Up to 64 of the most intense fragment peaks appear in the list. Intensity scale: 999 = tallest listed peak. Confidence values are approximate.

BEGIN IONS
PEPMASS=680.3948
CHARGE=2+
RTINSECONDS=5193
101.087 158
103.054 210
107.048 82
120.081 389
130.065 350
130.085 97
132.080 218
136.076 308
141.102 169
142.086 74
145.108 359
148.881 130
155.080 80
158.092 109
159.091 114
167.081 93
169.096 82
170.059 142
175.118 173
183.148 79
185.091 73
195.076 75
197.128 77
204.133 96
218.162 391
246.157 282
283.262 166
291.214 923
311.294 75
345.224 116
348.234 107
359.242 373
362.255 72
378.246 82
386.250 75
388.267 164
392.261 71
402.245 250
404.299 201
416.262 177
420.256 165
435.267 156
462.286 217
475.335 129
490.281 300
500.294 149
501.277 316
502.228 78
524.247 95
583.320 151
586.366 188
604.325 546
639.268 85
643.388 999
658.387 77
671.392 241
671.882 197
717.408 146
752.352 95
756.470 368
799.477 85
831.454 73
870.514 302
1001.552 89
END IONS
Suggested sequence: [iTRAQ4plex]-TLMNLGGLAVAR
Assignment confidence: 0.90
Other candidates: none close
Modifications: an iTRAQ 4-plex tag on the N-terminus | Molecular formula: C56[13C]3H106N17[15N]O16S | Calculated monoisotopic mass: 1358.7826 Da | Precursor mass error: -5.5 ppm | Backbone bonds with an ion: 10 of 11 | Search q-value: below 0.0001 | Protein match: Transgelin-2 (TAGLN2, P37802) | Residues: 128-139 | Species: Homo sapiens | Order not fixed by the main ion series: V10-A11
Peaks accounted for:
- tag ion, 145.108
- y1-17, 158.092
- y1, 175.118
- a1, 218.162
- b1, 246.157
- y3, 345.224
- b2, 359.242
- y4, 416.262
- a3, 462.286
- b3, 490.281
- y10^2, 501.277
- y6, 586.366
- b4, 604.325
- y7, 643.388
- precursor-18^2, 671.392
- precursor-17^2, 671.882
- b5, 717.408
- y8, 756.470
- b7, 831.454
- y9, 870.514
- y10, 1001.552

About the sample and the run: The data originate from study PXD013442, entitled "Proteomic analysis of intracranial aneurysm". Biological source: Homo sapiens. Recorded for this sample: material: brain vessel tissue; groups in itraq mix: control and three intracranial aneurysm subgroups (pooled). Protease for the digest: trypsin. Recorded with HCD fragmentation (instrument: LTQ Orbitrap).